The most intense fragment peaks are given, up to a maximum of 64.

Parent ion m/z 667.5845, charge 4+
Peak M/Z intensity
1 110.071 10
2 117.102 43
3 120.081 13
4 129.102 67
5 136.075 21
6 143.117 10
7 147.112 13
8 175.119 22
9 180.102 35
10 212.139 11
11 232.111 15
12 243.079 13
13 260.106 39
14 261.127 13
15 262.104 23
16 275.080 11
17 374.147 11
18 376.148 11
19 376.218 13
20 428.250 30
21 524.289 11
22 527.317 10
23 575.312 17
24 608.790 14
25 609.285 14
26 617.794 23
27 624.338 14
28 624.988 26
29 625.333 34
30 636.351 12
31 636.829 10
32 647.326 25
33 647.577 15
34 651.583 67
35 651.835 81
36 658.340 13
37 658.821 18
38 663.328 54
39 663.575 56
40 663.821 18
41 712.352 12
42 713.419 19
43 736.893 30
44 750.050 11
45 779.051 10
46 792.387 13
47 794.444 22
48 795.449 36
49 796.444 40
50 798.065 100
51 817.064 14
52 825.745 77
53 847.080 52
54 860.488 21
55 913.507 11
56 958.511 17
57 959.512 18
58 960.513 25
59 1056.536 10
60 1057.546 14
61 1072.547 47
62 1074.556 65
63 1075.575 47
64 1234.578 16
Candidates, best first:
#1 KM[+15.9949]GSIFDREDQTSSRPGSLAALER	90%
Elemental formula: C110H183N35O40S
Precursor error: +0.2 ppm
Intensity explained: 30%
Bond coverage: 10 of 23
Species: Mus musculus
Neutral mass: 2666.309 Da
Order not fixed by the main ion series: R8-D10, Q11-R15, P16-E23
Annotation: 798.065 [y22^3+]; 651.835 [p-CH4SO^4+ M+1]; 651.583 [p-CH4SO^4+]; 663.328 [y18^3+]; 847.080 [y23^3+]; 736.893 [y14^2+]; 624.988 [y17^3+]; 175.119 [y1]; 120.081 [immonium F]; 712.352 [y19^3+]; 750.050 [y20^3+]; 212.139 [b2-CH4SO]; 913.507 [y9]; 779.051 [y21^3+]
Likely interfering peptide: IM[+15.9949]NTFSVVPSPK (2+, m/z 668.35): 147.112 [y1]; 261.127 [b2]; 428.250 [y4]; 527.317 [y5]; 713.419 [y7]; 860.488 [y8]; 1075.575 [y10]

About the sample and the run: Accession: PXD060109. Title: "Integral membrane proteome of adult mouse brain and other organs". Organism: Mus musculus. Sample conditions: genotype: wild type; material: bladder; extract: integral membrane fraction (carbonate-extracted); time: adult. enzyme=trypsin.